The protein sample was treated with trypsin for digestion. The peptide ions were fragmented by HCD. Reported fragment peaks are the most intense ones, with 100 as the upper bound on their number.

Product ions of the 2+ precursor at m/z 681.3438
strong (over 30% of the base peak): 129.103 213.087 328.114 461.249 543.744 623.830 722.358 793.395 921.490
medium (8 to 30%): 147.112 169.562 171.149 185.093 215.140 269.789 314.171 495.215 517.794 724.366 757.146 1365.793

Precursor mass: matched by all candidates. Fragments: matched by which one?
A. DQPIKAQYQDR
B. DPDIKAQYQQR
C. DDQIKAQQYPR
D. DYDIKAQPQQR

Option B.

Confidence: 0.99
Marked peaks:
mz,ion
722.358,y5
793.395,y6 +A
921.490,y7 +K
461.249,y7++
517.794,y8++ +I
623.830,y10++ +PD
213.087,b2 +DP
328.114,b3 +D
185.093,a2